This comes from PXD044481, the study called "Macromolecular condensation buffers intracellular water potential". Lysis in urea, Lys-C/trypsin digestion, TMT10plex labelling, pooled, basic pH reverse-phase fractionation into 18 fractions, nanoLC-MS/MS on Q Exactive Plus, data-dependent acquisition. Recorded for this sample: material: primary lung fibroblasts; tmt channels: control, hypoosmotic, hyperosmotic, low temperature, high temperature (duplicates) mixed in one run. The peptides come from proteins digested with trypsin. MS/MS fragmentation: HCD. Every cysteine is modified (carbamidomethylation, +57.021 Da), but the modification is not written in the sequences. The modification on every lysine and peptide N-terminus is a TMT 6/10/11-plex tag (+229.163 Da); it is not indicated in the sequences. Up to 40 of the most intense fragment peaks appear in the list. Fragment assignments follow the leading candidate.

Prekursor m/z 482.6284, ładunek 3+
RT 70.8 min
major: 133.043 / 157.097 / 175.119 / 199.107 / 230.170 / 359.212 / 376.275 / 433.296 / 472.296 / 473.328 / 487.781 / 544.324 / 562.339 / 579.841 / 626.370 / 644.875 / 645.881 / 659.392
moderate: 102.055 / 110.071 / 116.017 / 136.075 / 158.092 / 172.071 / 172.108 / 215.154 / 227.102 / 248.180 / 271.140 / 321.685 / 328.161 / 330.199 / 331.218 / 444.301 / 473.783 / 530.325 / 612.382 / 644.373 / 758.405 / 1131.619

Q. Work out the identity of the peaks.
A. 175.12 is y_1 +R | 359.21 is b_1 +E | 487.78 is b_4++ +KEE | 544.32 is b_5++ +L | 579.84 is b_6++ +A | 158.09 is y_1-NH3 | 331.22 is a_1 | 102.06 is E immonium | 230.17 is intact tag

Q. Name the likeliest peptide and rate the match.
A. EKEELALR
Reliability: 99%